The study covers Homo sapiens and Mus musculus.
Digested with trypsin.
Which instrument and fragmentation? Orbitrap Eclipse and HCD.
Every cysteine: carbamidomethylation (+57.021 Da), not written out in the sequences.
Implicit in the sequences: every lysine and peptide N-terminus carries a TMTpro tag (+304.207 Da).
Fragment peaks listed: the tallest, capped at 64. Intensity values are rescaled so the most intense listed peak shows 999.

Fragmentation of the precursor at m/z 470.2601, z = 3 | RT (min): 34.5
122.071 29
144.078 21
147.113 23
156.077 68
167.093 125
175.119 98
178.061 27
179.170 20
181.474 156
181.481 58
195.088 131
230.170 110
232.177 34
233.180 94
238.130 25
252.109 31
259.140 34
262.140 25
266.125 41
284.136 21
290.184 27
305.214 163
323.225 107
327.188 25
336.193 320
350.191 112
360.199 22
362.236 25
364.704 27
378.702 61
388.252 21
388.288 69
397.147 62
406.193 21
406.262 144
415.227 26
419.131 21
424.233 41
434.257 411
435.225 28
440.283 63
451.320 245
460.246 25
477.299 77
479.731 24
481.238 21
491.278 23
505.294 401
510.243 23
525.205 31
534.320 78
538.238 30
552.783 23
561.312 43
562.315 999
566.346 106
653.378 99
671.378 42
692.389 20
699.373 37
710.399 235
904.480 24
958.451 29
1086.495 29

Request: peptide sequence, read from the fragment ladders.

The precursor ion (m/z 470.2601, charge 3+) has a neutral mass of 1407.758 Da.

y series, C-terminal end first, starting from the mass of water plus a proton (19.018):
y1 451.320: +432.302 = K(+304.21)
y2 566.346: +115.026 = D
y3 653.378: +87.032 = S
y4 710.399: +57.021 = G
y6 904.480: +194.081 = a mass that would fit G + H
MH+ exceeds the last y ion by 504.29, corresponding to a mass that would fit A + E, after taking off the terminal +304.21

Series: b; read from: N-terminus; start: a proton (1.007):
b1 434.257: +433.250 = E with the terminal +304.21
b2 505.294: +71.037 = A
b3 562.315: +57.021 = G
b4 699.373: +137.058 = H
b? 958.451: +259.078 = an unassigned stretch
Beyond the last b ion, up to the whole peptide (MH+, less water): 432.30 = K(+304.21)

Peptide: EAGHGSDK | calculated mass: 1407.760 Da.

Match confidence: 99%
Ions assigned: 451.320: y1, 566.346: y2, 653.378: y3, 710.399: y4, 424.233: y5++, 904.480: y6, 434.257: b1, 505.294: b2, 562.315: b3, 699.373: b4, 350.191: b4++, 378.702: b5++, 958.451: b7, 479.731: b7++, 692.389: y4-H2O, 415.227: y5-H2O++, 406.262: a1, 477.299: a2, 534.320: a3, 671.378: a4, 167.093: int GH-CO, 195.088: int GH, 252.109: int GHG, 266.125: int AGH, 397.147: int HGSD, 305.214: cleaved tag